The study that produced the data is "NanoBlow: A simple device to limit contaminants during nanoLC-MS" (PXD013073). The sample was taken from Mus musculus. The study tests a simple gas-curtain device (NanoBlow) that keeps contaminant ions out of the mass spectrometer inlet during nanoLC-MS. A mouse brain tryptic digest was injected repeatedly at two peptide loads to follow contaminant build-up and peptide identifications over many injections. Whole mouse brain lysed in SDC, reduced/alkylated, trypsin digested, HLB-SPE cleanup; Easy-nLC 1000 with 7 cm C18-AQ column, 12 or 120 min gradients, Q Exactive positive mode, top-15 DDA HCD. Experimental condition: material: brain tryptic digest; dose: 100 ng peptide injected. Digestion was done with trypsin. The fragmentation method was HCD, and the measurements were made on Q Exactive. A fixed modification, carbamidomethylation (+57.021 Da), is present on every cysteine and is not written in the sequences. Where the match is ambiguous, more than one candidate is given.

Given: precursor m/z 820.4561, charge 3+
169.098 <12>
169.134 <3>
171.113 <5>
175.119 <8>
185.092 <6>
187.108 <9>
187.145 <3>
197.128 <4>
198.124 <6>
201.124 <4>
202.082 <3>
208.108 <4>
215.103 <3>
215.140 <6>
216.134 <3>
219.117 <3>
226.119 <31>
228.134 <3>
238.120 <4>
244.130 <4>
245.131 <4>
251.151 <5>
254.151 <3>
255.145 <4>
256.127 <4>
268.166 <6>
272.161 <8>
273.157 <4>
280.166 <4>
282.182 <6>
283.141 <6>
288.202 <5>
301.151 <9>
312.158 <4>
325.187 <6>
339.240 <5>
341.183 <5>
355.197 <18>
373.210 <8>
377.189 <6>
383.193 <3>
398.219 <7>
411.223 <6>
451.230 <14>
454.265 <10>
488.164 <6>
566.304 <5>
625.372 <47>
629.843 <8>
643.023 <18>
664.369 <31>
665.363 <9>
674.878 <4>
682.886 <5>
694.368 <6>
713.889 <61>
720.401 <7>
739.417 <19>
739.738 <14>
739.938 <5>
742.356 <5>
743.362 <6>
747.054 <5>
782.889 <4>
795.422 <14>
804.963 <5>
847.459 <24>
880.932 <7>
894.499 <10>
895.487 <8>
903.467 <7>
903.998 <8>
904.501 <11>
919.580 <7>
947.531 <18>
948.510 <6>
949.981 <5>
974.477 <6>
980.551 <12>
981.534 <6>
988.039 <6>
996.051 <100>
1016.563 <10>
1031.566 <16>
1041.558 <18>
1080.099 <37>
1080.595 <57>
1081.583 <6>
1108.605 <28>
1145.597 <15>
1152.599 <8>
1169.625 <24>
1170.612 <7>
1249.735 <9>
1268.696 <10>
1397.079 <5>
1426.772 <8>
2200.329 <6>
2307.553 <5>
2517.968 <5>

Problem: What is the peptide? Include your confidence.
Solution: GSVGPAPSLSELDLRPPSPINLSR
Probability: 99%

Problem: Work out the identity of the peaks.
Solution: y1 (175.12) | a3 (216.13) | b3-H2O (226.12) | APS-H2O internal (238.12) | b3 (244.13) | VGP internal (254.15) | APS internal (256.13) | a4 (273.16) | b4-H2O (283.14) | b4 (301.15) | PIN internal (325.19) | SVGP internal (341.18) | b6-H2O (451.23) | y11^2 (625.37) | y12^2 (682.89) | y13^2 (739.42) | y15^2 (847.46) | y16-NH3^2 (895.49) | y16^2 (904.00) | y16^2 isotope (904.50) | y17^2 (947.53) | y9 (980.55) | y18^2 (996.05) | y19^2 (1031.57) | y20^2 (1080.10) | y20^2 isotope (1080.60) | y21^2 (1108.61) | y11 (1249.74)
Probable second peptide in the scan: DVPALEITHTFLER/2 at m/z 820.95, with b2 (215.10) | b4 (383.19) | y5 (665.36) | y7 (903.47) | y9 (1145.60) | y12 (1426.77)